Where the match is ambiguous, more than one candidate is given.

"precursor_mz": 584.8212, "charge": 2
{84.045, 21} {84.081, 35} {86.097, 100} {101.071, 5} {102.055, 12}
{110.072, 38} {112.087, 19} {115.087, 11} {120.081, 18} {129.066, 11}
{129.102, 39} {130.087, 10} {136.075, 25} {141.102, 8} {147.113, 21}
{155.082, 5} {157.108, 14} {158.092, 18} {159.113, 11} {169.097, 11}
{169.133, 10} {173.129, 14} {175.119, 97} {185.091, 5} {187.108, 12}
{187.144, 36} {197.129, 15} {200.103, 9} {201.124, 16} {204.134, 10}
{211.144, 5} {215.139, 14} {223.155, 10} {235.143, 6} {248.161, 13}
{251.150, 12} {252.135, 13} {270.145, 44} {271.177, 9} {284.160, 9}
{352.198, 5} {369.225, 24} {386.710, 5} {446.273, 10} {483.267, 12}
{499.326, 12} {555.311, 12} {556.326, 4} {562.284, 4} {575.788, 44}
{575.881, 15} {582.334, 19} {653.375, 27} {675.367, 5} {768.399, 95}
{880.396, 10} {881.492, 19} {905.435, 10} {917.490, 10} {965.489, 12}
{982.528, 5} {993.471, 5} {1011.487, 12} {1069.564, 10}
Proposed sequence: VSTLDAVNPPR 99%
PTMs: none | Formula: C50H85N15O17 | Monoisotopic mass: 1167.6248 Da | Error: +2.6 ppm | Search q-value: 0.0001 | Organism: Myxococcus xanthus | Neutral mass: 1167.628 Da | Order not shown by the fragments: none
Interpreted peaks: 86.097: imm L/I; 112.087: imm R-NH3; 157.108: y1-H2O+; 158.092: y1-NH3+; 159.113: a2+; 169.097: b2-H2O+; 175.119: y1+; 187.108: b2+; 187.144: internal TL-CO; 197.129: internal TL-H2O; 215.139: internal TL; 270.145: b3-H2O+; 352.198: y3-NH3+; 369.225: y3+; 483.267: y4+; 582.334: y5+; 653.375: y6+; 768.399: y7+; 881.492: y8+; 982.528: y9+; 1069.564: y10+

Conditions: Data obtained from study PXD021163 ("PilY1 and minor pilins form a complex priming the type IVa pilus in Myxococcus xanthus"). Origin (species): Myxococcus xanthus DK 1622. Recorded for this sample: strain: DK1622 derivative. The digesting enzyme was trypsin. Run on Q Exactive.